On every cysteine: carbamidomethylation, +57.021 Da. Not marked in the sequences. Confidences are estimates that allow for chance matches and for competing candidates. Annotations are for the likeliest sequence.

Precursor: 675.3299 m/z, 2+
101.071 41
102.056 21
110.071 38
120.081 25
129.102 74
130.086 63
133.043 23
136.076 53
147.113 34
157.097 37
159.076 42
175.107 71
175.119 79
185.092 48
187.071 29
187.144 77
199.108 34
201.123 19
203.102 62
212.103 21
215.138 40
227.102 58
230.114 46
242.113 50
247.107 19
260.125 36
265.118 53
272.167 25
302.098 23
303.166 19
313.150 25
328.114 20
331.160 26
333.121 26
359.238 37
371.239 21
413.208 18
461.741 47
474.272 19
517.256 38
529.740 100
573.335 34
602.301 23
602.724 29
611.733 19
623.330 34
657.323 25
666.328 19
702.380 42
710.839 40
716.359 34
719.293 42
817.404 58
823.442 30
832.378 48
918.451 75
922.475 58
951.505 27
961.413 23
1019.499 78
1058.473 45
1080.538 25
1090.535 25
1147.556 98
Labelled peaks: [(175.119, "y1 +R"), (359.238, "y3 +AL"), (573.335, "y5 +VD"), (702.380, "y6 +E"), (817.404, "y7 +D"), (918.451, "y8 +T"), (1019.499, "y9 +T"), (1090.535, "y10 +A"), (1147.556, "y11 +G"), (203.102, "b2 +TT"), (260.125, "b3 +G"), (331.160, "b4 +A"), (185.092, "b2-H2O"), (242.113, "b3-H2O"), (313.150, "b4-H2O"), (175.107, "a2"), (303.166, "a4"), (666.328, "prec-H2O++"), (212.103, "internal-TGA-H2O"), (230.114, "internal-TGA"), (102.056, "imm(E)")]
Assignment: TTGATTDEVDALR (confident, 99%)
Modifications: none | Formula: C54H92N16O24 | Precursor mass error: -1.3 ppm | Share of listed intensity explained: 38% | Cleavages seen: 9 of 12 | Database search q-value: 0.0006 | From protein: Coiled-coil protein (GL50803_00113677, A0A644F1V6) | Taxon: Giardia intestinalis | Neutral mass: 1348.645 Da | Peptide ends: one end was not made by the enzyme

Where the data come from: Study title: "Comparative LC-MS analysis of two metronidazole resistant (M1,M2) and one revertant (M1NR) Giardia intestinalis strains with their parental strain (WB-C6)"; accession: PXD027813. Species: Giardia lamblia ATCC 50803. Sample details: material: trophozoite cells; medium: TYI-S-33; strain: WB-C6; genotype: parental, metronidazole sensitive. Peptides were generated by digestion with trypsin. How were the spectra acquired? On Q Exactive Plus, using HCD.